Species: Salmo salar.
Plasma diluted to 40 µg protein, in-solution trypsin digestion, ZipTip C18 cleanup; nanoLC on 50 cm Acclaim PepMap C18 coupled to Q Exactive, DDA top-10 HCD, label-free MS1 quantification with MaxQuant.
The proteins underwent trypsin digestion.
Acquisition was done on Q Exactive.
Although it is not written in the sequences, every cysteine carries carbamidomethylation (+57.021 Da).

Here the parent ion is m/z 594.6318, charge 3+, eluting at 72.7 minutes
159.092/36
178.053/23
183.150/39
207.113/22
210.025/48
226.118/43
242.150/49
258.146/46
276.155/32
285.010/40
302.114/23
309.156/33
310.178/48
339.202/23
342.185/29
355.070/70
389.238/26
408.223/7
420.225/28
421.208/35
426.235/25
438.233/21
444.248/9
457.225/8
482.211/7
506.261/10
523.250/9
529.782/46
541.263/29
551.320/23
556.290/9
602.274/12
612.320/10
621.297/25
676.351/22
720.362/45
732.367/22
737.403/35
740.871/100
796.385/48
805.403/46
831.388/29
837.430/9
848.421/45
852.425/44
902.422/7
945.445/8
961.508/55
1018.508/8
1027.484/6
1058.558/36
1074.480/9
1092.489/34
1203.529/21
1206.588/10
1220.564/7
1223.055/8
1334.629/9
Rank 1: [Delta:H(2)C(2)]-DGKVDFNKDWIQYK
P(correct): 80%
Also possible: none
Neutral mass: 1780.874 Da
Fragment ions: 310.178 = y2 +YK, 438.233 = y3 +Q, 551.320 = y4 +I, 737.403 = y5 +W, 852.425 = y6 +D, 426.235 = b4, 541.263 = b5 +D, 523.250 = b9 2+, 420.225 = y3-H2O, 421.208 = y3-NH3, 720.362 = y5-NH3, 612.320 = y9-H2O 2+, 309.156 = b3-H2O, 408.223 = b4-H2O, 457.225 = b8-NH3 2+, 1027.484 = b9-H2O, 159.092 = imm. W